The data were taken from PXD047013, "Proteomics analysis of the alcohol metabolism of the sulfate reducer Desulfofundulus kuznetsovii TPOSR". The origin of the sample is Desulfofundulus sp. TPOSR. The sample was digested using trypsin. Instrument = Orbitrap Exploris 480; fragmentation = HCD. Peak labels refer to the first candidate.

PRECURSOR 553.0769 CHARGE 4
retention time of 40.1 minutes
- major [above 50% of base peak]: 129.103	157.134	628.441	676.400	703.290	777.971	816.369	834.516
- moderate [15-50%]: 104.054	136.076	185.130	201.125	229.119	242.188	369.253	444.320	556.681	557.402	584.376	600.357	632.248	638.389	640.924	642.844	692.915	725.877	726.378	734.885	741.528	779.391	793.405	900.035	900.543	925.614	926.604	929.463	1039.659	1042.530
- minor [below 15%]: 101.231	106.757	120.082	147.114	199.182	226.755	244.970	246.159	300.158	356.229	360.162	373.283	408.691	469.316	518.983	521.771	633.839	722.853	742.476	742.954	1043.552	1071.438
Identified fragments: y1 +K (147.114) | y3 +LL (373.283) | y4 +A (444.320) | y5 +L (557.402) | y6 +A (628.441) | y7 +I (741.528) | y9 +PS (925.614) | y10 +N (1039.659) | y11++ +K (584.376) | y12++ +L (640.924) | b5 (632.248) | b6 +A (703.290) | b7 +L (816.369) | b7++ (408.691) | b8 +I (929.463) | b9 +L (1042.530) | b9++ (521.771) | b11++ +KN (642.844) | b13++ +PS (734.885) | y1-H2O (129.103) | y2-H2O (242.188) | b11-H2O++ (633.839) | b13-H2O++ (725.877) | b13-NH3++ (726.378) | internal DAL (300.158) | internal LKN (356.229) | internal IALA (369.253) | internal ILKN (469.316) | imm(M) (104.054)
Matches: {"NRDMDALILKNPSIALALLK": "confident"}
Formula: C98H173N27O28S; Precursor mass error: +5.5 ppm; Explained intensity: 47%; Cleavages seen: 13 of 19; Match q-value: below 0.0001; Precursor neutral mass: 2208.278 Da; Order not shown by the fragments: N1-D5, P12-S13